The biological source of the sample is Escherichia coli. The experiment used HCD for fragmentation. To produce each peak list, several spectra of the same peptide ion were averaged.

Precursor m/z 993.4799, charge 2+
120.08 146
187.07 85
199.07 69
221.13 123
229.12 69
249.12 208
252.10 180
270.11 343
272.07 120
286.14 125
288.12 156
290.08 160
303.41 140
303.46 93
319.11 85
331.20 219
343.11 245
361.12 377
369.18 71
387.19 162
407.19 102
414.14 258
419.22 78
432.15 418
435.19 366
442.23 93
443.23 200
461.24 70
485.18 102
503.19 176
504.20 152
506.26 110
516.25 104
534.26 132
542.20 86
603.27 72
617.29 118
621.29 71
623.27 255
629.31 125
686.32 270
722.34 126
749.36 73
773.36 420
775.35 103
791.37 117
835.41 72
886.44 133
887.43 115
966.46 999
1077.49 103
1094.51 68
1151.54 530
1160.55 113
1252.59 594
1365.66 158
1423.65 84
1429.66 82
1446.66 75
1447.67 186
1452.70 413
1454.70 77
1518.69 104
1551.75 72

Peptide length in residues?
Its length is 18 residues.

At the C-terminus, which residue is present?
Residue: lysine (K).

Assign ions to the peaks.
y3 331.20; y5 623.27; y6 722.34; y8 966.46; y9 1094.51; y10 1151.54; y11 1252.59; y12 1365.66; y13 1452.70; y14 1551.75; b2 249.12; b4 435.19; b5 534.26; b6 621.29; b8 835.41; y9-17 1077.49; b5-18 516.25; b6-18 603.27; a2 221.13; a4 407.19; a5 506.26; GE internal 187.07; EV internal 229.12; TGE-18 internal 270.11; GEV internal 286.14; TGE internal 288.12; TGEV internal 387.19; immonium F 120.08

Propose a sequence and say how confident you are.
FTGEVSLTGQPFVME[+31.9898]PSK
P(correct): 99%
Runners-up: none found

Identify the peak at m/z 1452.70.
Peak at m/z 1452.70, assigned y13: the last 13 residues (SLTGQPFVMEPSK), charge 1+.

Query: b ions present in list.
b2, b4, b5, b6 and b8.

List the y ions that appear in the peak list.
y3, y5, y6, y8, y9, y10, y11, y12, y13 and y14.

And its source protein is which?
Elongation factor Ts (tsf, P0A6P1), residues 223 to 240.